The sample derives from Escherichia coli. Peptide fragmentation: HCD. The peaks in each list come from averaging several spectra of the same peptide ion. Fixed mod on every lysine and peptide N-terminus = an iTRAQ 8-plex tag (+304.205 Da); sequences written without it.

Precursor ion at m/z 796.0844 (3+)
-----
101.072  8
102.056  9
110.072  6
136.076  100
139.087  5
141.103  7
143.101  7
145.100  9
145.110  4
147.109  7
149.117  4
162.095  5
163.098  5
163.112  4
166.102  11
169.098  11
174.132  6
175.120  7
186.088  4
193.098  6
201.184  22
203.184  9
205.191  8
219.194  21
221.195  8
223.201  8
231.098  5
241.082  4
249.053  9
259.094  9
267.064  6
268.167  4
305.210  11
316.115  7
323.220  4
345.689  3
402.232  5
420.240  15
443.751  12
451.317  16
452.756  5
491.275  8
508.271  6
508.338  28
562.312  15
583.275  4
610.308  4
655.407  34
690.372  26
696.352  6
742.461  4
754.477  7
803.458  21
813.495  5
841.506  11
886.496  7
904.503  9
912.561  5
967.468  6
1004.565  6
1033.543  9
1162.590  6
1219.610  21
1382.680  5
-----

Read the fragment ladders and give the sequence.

The precursor m/z of 796.0844 at charge 3+ translates to a neutral mass of 2385.231 Da.

y series (read from the C-terminus; start 19.018, water plus a proton):
y1 451.317: +432.299 = K(+304.21)
y2 508.338: +57.021 = G
y3 655.407: +147.069 = F
y4 754.477: +99.070 = V
y5 841.506: +87.029 = S
y6 1004.565: +163.059 = Y
From the last y ion to the intact peptide (MH+): 1381.67 = a gap (residues unknown)

b ions: N-terminus first, starting mass one proton (1.007):
b1 420.240: +419.233 = D with the terminal +304.21
b2 491.275: +71.035 = A
b3 562.312: +71.037 = A
b4 690.372: +128.060 = Q
b5 803.458: +113.086 = L/I
b6 904.503: +101.045 = T
b7 1033.543: +129.040 = E
b8 1162.590: +129.047 = E
b9 1219.610: +57.020 = G
b10 1382.680: +163.070 = Y

DAAQLTEEGYYSVFGK, calculated mass 2385.231 Da, is the peptide that was matched. The masses do not tell L from I, so that choice is not read from the ladders.

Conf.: 99%
Peak identities:
- imm Y, 136.076
- y3, 655.407
- y2, 508.338
- b4, 690.372
- b5, 803.458
- b9, 1219.610
- y1, 451.317
- b3, 562.312
- b1, 420.240
- y5, 841.506
- intact tag, 305.210
- imm E, 102.056
- b7, 1033.543
- b6, 904.503
- int(EE), 259.094
- b2, 491.275
- imm Q, 101.072
- y4, 754.477
- int(EEG), 316.115
- b6-H2O, 886.496
- b8, 1162.590
- y6, 1004.565
- b10, 1382.680
- int(TE), 231.098
- int(EE-H2O), 241.082